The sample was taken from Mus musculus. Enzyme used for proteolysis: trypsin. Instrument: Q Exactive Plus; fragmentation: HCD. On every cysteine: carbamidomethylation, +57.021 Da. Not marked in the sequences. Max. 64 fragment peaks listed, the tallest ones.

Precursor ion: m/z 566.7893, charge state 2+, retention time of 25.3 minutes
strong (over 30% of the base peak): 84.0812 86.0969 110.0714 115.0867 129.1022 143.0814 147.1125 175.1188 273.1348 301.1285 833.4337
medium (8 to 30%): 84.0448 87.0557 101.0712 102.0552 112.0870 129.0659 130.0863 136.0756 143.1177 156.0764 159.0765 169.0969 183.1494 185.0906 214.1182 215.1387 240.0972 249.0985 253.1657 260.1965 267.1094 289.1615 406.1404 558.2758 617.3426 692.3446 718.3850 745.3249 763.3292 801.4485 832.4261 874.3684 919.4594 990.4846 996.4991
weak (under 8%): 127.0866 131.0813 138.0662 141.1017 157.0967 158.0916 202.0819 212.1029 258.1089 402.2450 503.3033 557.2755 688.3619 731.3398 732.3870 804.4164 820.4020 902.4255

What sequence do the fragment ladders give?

Precursor m/z 566.7893, charge 2+, neutral mass 1131.564 Da.

With water plus a proton (19.018) as the starting point, the y ladder from the C-terminus reads:
y1 175.1188: +156.1010 = R
y2 289.1615: +114.0427 = N
y3 402.2450: +113.0835 = L/I
y? 718.3850: +316.1400 = a gap that could be C(+57.02) + R
y? 832.4261: +114.0411 = N
y? 919.4594: +87.0333 = S
Last y ion to MH+: 213.11 = a gap that could be G + R, or N + V

b ions, from the N-terminus, starting at a proton (1.007):
b2 143.0814: +142.0741 = possibly A + A
b3 214.1182: +71.0368 = A

Reading, N- to C-terminus: (142.0741 Da)ASN(316.1400 Da)LNR (unresolved stretches are given as masses). L stands for leucine or isoleucine, which have the same mass.

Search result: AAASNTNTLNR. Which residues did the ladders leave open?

142.0741 Da is AA, whose residues add up to 142.074.
316.1400 Da is TNT, whose residues add up to 316.138.
Its calculated mass is 1131.563 Da, and the precursor gives 1131.564.

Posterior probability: 0.99
What each peak is: 86.0969 = imm L/I; 87.0557 = imm N; 112.0870 = imm R-17; 115.0867 = a(2); 143.0814 = b(2); 158.0916 = y(1)-17; 175.1188 = y(1); 214.1182 = b(3); 289.1615 = y(2); 402.2450 = y(3); 558.2758 = prec-17^2; 718.3850 = y(6); 832.4261 = y(7); 902.4255 = y(8)-17; 919.4594 = y(8)